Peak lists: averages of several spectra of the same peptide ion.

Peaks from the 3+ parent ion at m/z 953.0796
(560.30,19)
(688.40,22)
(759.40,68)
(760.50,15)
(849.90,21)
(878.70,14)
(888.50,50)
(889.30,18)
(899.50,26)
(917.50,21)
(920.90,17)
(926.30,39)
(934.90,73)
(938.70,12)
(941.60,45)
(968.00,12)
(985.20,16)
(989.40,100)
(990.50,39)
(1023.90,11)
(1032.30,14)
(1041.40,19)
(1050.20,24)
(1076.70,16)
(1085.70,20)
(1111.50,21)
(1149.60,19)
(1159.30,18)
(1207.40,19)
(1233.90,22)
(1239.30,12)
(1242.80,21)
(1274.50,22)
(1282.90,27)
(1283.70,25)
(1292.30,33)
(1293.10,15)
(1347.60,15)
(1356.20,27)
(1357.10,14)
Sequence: LVHDESGDEEQNDDDGLTEAQDAVQK
Match probability: 0.99
Mods: none; Chemical formula: C114H177N33O53; Residues the ladder does not order: L1-E9, Q11-D14
Identified fragments: 560.30: y5 | 688.40: y6 | 759.40: y7 | 760.50: y7 M+1 | 849.90: b15++ | 878.70: b16++ | 888.50: y8 | 934.90: b17++ | 938.70: y17++ | 989.40: y9 | 990.50: y9 M+1 | 1041.40: b19-NH3++ or b19-H2O++ | 1050.20: b19++ | 1085.70: b20++ | 1111.50: b10 | 1149.60: b21++ | 1207.40: b22++ | 1242.80: b23++ | 1274.50: y12 | 1292.30: b24++ | 1356.20: b25++

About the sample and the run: The sample originates from Schizosaccharomyces pombe. Dissociation method: CID. MS2 resolution: low (0.5 m/z tolerance).